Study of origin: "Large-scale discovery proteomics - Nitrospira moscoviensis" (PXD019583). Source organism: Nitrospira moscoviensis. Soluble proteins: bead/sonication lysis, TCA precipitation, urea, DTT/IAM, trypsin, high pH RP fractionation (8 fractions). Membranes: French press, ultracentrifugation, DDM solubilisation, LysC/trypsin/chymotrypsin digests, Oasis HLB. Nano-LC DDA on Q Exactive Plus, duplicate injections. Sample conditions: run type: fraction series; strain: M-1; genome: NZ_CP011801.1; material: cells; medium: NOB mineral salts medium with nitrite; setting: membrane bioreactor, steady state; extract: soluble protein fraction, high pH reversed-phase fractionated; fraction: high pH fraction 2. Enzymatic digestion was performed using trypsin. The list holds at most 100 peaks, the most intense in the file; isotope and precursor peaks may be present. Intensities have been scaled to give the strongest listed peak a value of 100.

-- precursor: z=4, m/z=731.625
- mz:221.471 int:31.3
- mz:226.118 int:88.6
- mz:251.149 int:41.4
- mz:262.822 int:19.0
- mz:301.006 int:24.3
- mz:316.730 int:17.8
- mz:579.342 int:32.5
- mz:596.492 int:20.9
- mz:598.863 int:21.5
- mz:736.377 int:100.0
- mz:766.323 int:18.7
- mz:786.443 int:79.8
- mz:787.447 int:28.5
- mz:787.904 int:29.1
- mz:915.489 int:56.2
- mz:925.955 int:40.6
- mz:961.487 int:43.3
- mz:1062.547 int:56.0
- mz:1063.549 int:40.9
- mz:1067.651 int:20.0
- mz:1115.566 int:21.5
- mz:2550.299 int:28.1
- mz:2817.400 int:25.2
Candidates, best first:
1. HLLGWEPQIFEGLGFHFEPSSIAGVR: 60%
Peak assignments: 786.443 -> y8; 915.489 -> y9 +E; 1062.547 -> y10 +F; 251.149 -> b2 +HL; 736.377 -> b6; 961.487 -> b8 +PQ; 226.118 -> internal PQ; 787.447 -> y8+i; 1063.549 -> y10+i